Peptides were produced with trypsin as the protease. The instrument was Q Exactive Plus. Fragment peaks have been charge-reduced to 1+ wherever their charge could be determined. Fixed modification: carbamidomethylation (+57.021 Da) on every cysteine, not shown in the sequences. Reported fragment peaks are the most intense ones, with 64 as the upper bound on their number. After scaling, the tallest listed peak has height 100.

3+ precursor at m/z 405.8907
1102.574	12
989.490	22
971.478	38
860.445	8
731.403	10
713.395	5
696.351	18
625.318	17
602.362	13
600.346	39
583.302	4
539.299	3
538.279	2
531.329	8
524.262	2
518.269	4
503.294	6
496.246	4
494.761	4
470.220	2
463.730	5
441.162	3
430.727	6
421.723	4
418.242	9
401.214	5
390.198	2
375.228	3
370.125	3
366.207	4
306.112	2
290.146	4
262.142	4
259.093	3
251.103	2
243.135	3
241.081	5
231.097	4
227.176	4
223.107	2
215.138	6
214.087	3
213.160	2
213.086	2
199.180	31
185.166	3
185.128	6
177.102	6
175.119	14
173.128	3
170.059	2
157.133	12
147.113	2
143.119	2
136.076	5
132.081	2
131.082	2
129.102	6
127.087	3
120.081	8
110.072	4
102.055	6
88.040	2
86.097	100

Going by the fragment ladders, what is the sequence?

Neutral precursor mass: 1214.650 Da, from m/z 405.8907 at charge 3+.

For the y series, read from the C-terminus and start from water plus a proton (19.018):
y1 175.119: +156.101 = R
y2 290.146: +115.027 = D
y3 418.242: +128.096 = K
y4 531.329: +113.087 = L/I
y5 602.362: +71.033 = A
y6 731.403: +129.041 = E
y7 860.445: +129.042 = E
y8 989.490: +129.045 = E
y9 1102.574: +113.084 = L/I
Whole peptide (MH+) minus the last y ion: 113.08 = L/I

With a calculated mass of 1214.651 Da, LIEEEALKDR is the matched peptide. These steps cannot tell L from I.

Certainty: very strong, 99%
Fragment ions:
86.097	imm. L/I
88.040	imm. D
102.055	imm. E
157.133	internal AL-CO
175.119	y1
185.128	internal AL
199.180	a2
215.138	internal IE-CO
227.176	b2
231.097	internal EE-CO
241.081	internal EE-H2O
243.135	internal IE
259.093	internal EE
290.146	y2
366.207	y6^2
401.214	y3-NH3
418.242	y3
421.723	y7-H2O^2
430.727	y7^2
531.329	y4
602.362	y5
713.395	y6-H2O
731.403	y6
860.445	y7
971.478	y8-H2O
989.490	y8
1102.574	y9